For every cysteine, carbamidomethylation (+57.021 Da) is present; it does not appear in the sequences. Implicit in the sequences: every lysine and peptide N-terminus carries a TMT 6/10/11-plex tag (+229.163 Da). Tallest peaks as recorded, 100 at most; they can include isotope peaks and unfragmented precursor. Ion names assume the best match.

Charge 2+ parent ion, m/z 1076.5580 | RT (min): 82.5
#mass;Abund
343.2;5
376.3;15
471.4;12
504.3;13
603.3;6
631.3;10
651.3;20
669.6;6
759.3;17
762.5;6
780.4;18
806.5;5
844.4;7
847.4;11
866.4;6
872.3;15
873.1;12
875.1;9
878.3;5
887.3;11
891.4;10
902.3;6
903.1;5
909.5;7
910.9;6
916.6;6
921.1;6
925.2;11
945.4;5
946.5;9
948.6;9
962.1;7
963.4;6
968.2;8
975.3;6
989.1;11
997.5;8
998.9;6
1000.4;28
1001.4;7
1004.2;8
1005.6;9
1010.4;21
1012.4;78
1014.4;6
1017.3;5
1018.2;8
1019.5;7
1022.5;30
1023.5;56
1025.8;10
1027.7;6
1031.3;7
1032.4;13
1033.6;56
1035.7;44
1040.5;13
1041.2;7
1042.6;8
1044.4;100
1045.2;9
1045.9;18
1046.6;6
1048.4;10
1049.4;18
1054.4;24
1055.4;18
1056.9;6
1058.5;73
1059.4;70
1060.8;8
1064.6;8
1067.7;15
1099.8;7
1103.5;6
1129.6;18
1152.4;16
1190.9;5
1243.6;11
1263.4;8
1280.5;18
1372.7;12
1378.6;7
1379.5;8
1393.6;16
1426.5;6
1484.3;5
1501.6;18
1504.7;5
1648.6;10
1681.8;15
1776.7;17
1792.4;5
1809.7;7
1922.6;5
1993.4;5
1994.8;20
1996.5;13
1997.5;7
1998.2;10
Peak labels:
376.3 → y1
504.3 → y2
651.3 → y3
780.4 → y4
909.5 → y5
1023.5 → y6
1152.4 → y7
1280.5 → y8
1393.6 → y9
1681.8 → y11
1809.7 → y12
343.2 → b1
471.4 → b2
631.3 → b3
759.3 → b4
872.3 → b5
1000.4 → b6
1129.6 → b7
1243.6 → b8
1372.7 → b9
1501.6 → b10
1648.6 → b11
1776.7 → b12
891.4 → y5-18
1504.7 → y10-17
603.3 → a3
844.4 → a5
1067.7 → parent-18^2
1001.4 → b6 13C
Putative IDs:
1. LQCQLQENEEFQK (very high, 99%)
PTMs: only the fixed ones
Calculated monoisotopic mass: 2151.1036 Da
Matched intensity: 30%
Protein: Microtubule-actin cross-linking factor 1, isoforms 1/2/3/4 (Macf1, Q9QXZ0)
Location: 4793-4805
Measured neutral mass: 2151.101 Da
Order taken from the database: none

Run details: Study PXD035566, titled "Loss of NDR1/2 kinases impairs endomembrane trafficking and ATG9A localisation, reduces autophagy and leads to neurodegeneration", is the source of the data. This sample is of Mus musculus origin. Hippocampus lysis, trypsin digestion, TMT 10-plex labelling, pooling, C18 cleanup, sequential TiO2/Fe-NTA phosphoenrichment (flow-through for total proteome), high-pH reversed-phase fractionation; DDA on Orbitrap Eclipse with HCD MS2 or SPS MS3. Sample conditions: strain: C57BL/6J background; material: hippocampus; time: postnatal day 20; extract: total proteome (phospho-enrichment flow-through), high-pH reversed-phase fraction; tmt mix: 5 control and 5 Ndr1/2 double knockout hippocampi; fraction: high-pH fraction 4. Digest: trypsin. Precursors were fragmented using CID; instrument: Orbitrap Eclipse. Expect fragment mass errors of up to 0.5 m/z.